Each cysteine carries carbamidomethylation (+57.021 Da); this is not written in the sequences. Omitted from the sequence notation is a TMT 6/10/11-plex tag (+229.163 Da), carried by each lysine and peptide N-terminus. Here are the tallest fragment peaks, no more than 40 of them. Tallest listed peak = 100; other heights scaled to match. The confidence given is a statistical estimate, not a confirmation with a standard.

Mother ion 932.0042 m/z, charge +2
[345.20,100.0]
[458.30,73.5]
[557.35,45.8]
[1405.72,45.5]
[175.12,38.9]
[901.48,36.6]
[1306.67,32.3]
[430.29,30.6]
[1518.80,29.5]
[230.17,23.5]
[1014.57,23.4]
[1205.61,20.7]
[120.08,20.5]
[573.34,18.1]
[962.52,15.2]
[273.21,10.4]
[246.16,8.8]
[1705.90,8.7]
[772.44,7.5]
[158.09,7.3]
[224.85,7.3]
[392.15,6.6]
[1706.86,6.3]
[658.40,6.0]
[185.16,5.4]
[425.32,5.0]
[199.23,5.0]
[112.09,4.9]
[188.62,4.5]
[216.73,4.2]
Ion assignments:
immonium R-NH3 112.09
immonium F 120.08
y1-NH3 158.09
y1 175.12
tag ion 230.17
y2 246.16
b1 345.20
internal FED 392.15
a2 430.29
y4 458.30
b3 557.35
y5 573.34
b4 658.40
b6 772.44
b7 901.48
y8 962.52
b8 1014.57
y11 1205.61
y12 1306.67
b11 1405.72
b12 1518.80
Plausible peptides:
#1 DLVTGGELFEDIVAR (99%)
Modifications: only the fixed ones | Calculated monoisotopic mass: 1861.9988 Da | Explained intensity: 91% | Bonds covered: 11 of 14 | Neutral mass: 1861.994 Da | Cleavage: one end was not made by the enzyme

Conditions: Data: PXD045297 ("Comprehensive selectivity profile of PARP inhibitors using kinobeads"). The sample originates from Homo sapiens. The sample: material: lysate mix of HEK293, K-562, HepG2 cells and placenta; method: kinobeads pull-down, TMT labelled. Proteins were subjected to digestion with trypsin.